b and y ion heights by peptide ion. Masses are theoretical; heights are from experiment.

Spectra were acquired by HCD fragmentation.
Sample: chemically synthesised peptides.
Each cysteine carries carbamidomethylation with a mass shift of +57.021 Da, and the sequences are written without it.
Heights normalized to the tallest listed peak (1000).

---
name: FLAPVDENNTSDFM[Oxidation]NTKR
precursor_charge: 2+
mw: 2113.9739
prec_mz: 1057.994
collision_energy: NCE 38
peak_list:
- mz: 1343.6008
  intensity: 110
  label: "y11"
- mz: 1229.5579
  intensity: 100
  label: "y10"
- mz: 1115.5150
  intensity: 190
  label: "y9"
- mz: 1014.4673
  intensity: 240
  label: "y8"
- mz: 927.9180
  intensity: 40
  label: "y16 2+"
- mz: 927.4353
  intensity: 170
  label: "y7"
- mz: 892.3994
  intensity: 170
  label: "y15 2+"
- mz: 812.4083
  intensity: 300
  label: "y6"
- mz: 665.3399
  intensity: 120
  label: "y5"
- mz: 518.3045
  intensity: 280
  label: "y4"
- mz: 429.2496
  intensity: 30
  label: "b4"
- mz: 404.2616
  intensity: 160
  label: "y3"
- mz: 332.1969
  intensity: 150
  label: "b3"
- mz: 303.2139
  intensity: 190
  label: "y2"
- mz: 261.1598
  intensity: 1000
  label: "b2"
- mz: 175.1190
  intensity: 660
  label: "y1"

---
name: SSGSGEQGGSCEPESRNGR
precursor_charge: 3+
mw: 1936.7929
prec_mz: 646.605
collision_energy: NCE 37
peak_list:
- mz: 925.8878
  intensity: 30
  label: "y18 2+"
- mz: 882.3717
  intensity: 300
  label: "y17 2+"
- mz: 853.8610
  intensity: 180
  label: "y16 2+"
- mz: 815.4119
  intensity: 80
  label: "y7"
- mz: 810.3450
  intensity: 420
  label: "y15 2+"
- mz: 781.8342
  intensity: 150
  label: "y14 2+"
- mz: 717.3129
  intensity: 550
  label: "y13 2+"
- mz: 653.2836
  intensity: 1000
  label: "y12 2+"
- mz: 624.7729
  intensity: 240
  label: "y11 2+"
- mz: 596.2622
  intensity: 120
  label: "y10 2+"
- mz: 589.3165
  intensity: 70
  label: "y5"
- mz: 552.7462
  intensity: 100
  label: "y9 2+"
- mz: 472.7309
  intensity: 80
  label: "y8 2+"
- mz: 408.2096
  intensity: 360
  label: "y7 2+"
- mz: 346.1833
  intensity: 50
  label: "y3"
- mz: 319.1248
  intensity: 20
  label: "b4"
- mz: 295.1619
  intensity: 90
  label: "y5 2+"
- mz: 232.1404
  intensity: 30
  label: "y2"
- mz: 232.0928
  intensity: 30
  label: "b3"
- mz: 175.1190
  intensity: 50
  label: "y1"
- mz: 175.0713
  intensity: 110
  label: "b2"

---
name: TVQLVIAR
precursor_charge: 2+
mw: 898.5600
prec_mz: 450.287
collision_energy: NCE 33
peak_list:
- mz: 798.5196
  intensity: 20
  label: "y7"
- mz: 699.4512
  intensity: 1000
  label: "y6"
- mz: 571.3926
  intensity: 460
  label: "y5"
- mz: 458.3085
  intensity: 340
  label: "y4"
- mz: 442.2660
  intensity: 20
  label: "b4"
- mz: 359.2401
  intensity: 240
  label: "y3"
- mz: 329.1819
  intensity: 90
  label: "b3"
- mz: 246.1561
  intensity: 120
  label: "y2"
- mz: 201.1234
  intensity: 240
  label: "b2"
- mz: 175.1190
  intensity: 270
  label: "y1"

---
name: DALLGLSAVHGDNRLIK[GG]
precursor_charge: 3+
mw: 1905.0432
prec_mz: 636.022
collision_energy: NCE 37
peak_list:
- mz: 1493.8184
  intensity: 10
  label: "y13"
- mz: 1323.7128
  intensity: 100
  label: "y11"
- mz: 1236.6808
  intensity: 90
  label: "y10"
- mz: 1165.6437
  intensity: 210
  label: "y9"
- mz: 1066.5752
  intensity: 1000
  label: "y8"
- mz: 929.5163
  intensity: 990
  label: "y7"
- mz: 872.4948
  intensity: 170
  label: "y6"
- mz: 860.4968
  intensity: 30
  label: "y15 2+"
- mz: 803.9548
  intensity: 190
  label: "y14 2+"
- mz: 757.4679
  intensity: 520
  label: "y5"
- mz: 747.4128
  intensity: 450
  label: "y13 2+"
- mz: 718.9020
  intensity: 100
  label: "y12 2+"
- mz: 662.3600
  intensity: 210
  label: "y11 2+"
- mz: 643.4250
  intensity: 50
  label: "y4"
- mz: 618.8440
  intensity: 90
  label: "y10 2+"
- mz: 583.3254
  intensity: 130
  label: "y9 2+"
- mz: 533.7913
  intensity: 860
  label: "y8 2+"
- mz: 487.3239
  intensity: 20
  label: "y3"
- mz: 470.2609
  intensity: 30
  label: "b5"
- mz: 413.2395
  intensity: 20
  label: "b4"
- mz: 379.2376
  intensity: 20
  label: "y5 2+"
- mz: 374.2398
  intensity: 100
  label: "y2"
- mz: 300.1554
  intensity: 640
  label: "b3"
- mz: 261.1557
  intensity: 280
  label: "y1"
- mz: 187.0713
  intensity: 850
  label: "b2"
- mz: 131.0815
  intensity: 20
  label: "y1 2+"

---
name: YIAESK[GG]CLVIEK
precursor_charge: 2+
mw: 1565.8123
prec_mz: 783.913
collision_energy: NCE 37
peak_list:
- mz: 1291.6715
  intensity: 130
  label: "b10"
- mz: 1290.6722
  intensity: 330
  label: "y10"
- mz: 1219.6351
  intensity: 180
  label: "y9"
- mz: 1090.5925
  intensity: 300
  label: "y8"
- mz: 1079.5190
  intensity: 30
  label: "b8"
- mz: 1003.5605
  intensity: 120
  label: "y7"
- mz: 966.4349
  intensity: 40
  label: "b7"
- mz: 761.4226
  intensity: 530
  label: "y6"
- mz: 645.8397
  intensity: 40
  label: "y10 2+"
- mz: 601.3920
  intensity: 190
  label: "y5"
- mz: 545.7999
  intensity: 60
  label: "y8 2+"
- mz: 488.3079
  intensity: 290
  label: "y4"
- mz: 477.2344
  intensity: 40
  label: "b4"
- mz: 389.2395
  intensity: 600
  label: "y3"
- mz: 348.1918
  intensity: 240
  label: "b3"
- mz: 277.1547
  intensity: 1000
  label: "b2"
- mz: 276.1554
  intensity: 520
  label: "y2"
- mz: 147.1128
  intensity: 460
  label: "y1"

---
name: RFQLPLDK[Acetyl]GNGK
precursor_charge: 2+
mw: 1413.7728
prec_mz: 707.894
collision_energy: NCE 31
peak_list:
- mz: 1268.6746
  intensity: 90
  label: "b11"
- mz: 1211.6531
  intensity: 180
  label: "b10"
- mz: 1111.6106
  intensity: 10
  label: "y10"
- mz: 1097.6102
  intensity: 170
  label: "b9"
- mz: 1040.5887
  intensity: 230
  label: "b8"
- mz: 983.5520
  intensity: 50
  label: "y9"
- mz: 870.4832
  intensity: 1000
  label: "b7"
- mz: 755.4563
  intensity: 150
  label: "b6"
- mz: 660.3311
  intensity: 100
  label: "y6"
- mz: 642.3722
  intensity: 30
  label: "b5"
- mz: 634.8409
  intensity: 40
  label: "b11 2+"
- mz: 545.3195
  intensity: 730
  label: "b4"
- mz: 432.2354
  intensity: 100
  label: "b3"
- mz: 375.1987
  intensity: 160
  label: "y4"
- mz: 318.1772
  intensity: 120
  label: "y3"
- mz: 304.1768
  intensity: 30
  label: "b2"
- mz: 204.1343
  intensity: 210
  label: "y2"
- mz: 147.1128
  intensity: 100
  label: "y1"

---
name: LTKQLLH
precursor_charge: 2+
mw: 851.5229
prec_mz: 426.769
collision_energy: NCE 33
peak_list:
- mz: 739.4461
  intensity: 40
  label: "y6"
- mz: 697.4607
  intensity: 30
  label: "b6"
- mz: 638.3984
  intensity: 80
  label: "y5"
- mz: 584.3766
  intensity: 60
  label: "b5"
- mz: 510.3035
  intensity: 40
  label: "y4"
- mz: 471.2926
  intensity: 30
  label: "b4"
- mz: 382.2449
  intensity: 40
  label: "y3"
- mz: 370.2267
  intensity: 50
  label: "y6 2+"
- mz: 319.7029
  intensity: 20
  label: "y5 2+"
- mz: 269.1608
  intensity: 80
  label: "y2"
- mz: 215.1390
  intensity: 30
  label: "b2"
- mz: 156.0768
  intensity: 1000
  label: "y1"